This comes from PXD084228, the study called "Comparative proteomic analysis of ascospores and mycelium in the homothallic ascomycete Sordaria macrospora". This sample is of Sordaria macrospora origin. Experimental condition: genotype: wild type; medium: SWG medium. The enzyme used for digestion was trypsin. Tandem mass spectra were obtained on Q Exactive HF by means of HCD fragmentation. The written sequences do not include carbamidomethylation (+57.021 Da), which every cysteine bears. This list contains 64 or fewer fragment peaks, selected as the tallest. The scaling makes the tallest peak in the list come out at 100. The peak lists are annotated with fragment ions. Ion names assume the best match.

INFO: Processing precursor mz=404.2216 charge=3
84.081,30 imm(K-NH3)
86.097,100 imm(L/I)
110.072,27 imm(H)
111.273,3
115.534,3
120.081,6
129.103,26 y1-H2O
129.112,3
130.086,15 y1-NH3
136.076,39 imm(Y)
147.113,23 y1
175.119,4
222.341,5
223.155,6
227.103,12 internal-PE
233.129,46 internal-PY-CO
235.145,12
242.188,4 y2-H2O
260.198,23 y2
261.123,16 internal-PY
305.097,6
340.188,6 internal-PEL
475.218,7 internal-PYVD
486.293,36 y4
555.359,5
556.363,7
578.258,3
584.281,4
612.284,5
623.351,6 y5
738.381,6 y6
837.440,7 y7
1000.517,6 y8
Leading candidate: IPYVDHPELK, probability 0.99
Formula: C57H87N13O16
Precursor error: +3.0 ppm
Explained intensity: 86%
Cleavages seen: 7 of 9
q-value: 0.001
Observed mass: 1209.643 Da
Order not shown by the fragments: I1-P2, P7-E8